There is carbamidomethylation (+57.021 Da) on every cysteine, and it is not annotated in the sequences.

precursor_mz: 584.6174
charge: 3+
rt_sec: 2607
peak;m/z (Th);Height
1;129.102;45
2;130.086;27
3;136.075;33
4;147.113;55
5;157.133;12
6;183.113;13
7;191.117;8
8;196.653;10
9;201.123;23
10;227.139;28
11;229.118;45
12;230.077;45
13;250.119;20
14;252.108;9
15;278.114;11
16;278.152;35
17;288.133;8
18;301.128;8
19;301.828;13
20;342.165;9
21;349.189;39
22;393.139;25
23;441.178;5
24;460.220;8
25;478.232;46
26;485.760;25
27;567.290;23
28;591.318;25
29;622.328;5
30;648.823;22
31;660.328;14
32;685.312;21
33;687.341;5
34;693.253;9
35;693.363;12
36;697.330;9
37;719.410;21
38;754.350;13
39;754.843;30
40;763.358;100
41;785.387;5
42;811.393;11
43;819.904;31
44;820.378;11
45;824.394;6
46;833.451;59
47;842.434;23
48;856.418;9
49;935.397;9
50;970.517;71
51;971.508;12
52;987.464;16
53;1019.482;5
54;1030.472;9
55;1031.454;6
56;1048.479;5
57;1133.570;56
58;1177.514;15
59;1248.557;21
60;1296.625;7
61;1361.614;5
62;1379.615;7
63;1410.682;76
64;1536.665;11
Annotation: 763.358 -> y12²⁺, 1410.682 -> y11, 970.517 -> y8, 833.451 -> y7, 1133.570 -> y9, 147.113 -> y1, 478.232 -> y4, 129.102 -> y1-H2O, 230.077 -> DN internal, 229.118 -> LD internal, 349.189 -> y3, 278.152 -> y2, 136.075 -> imm(Y), 819.904 -> y13²⁺, 754.843 -> y12-NH3²⁺, 227.139 -> b2, 130.086 -> y1-NH3, 485.760 -> y8²⁺, 393.139 -> DNY internal, 591.318 -> y5, 201.123 -> LD-CO internal, 567.290 -> y9²⁺, 648.823 -> y10²⁺, 719.410 -> y6, 250.119 -> NY-CO internal, 754.350 -> y12-H2O²⁺, 278.114 -> NY internal, 811.393 -> y13-NH3²⁺, 252.108 -> HN internal, 697.330 -> y11-NH3²⁺, 342.165 -> b3, 460.220 -> y4-H2O, 301.128 -> YH internal, 441.178 -> NYY internal
Suggested sequence: [Acetyl]-ALDNYYHNKIEAMK 0.99
Mods: acetylation on the N-terminus | Formula: C78H118N20O24S | Error: -2.6 ppm | Share of listed intensity explained: 78% | Bonds covered: 13 of 13 | Source protein: 26S proteasome regulatory subunit 8 homolog (SMACR_04125, A0A8S8ZHT0) | Residues: 2-15 | Taxon: Sordaria macrospora | Precursor neutral mass: 1750.830 Da | Order not fixed by the main ion series: none

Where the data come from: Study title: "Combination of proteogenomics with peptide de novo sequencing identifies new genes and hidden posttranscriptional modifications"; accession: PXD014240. The sample under study is from Sordaria macrospora. Sample conditions: strain: R19027 (wild type); genotype: wild type; genome: PRJNA391581; material: mycelium; time: 7 days; medium: BMM liquid medium; method: trypsin digestion, pH 8. Proteins were proteolysed with trypsin.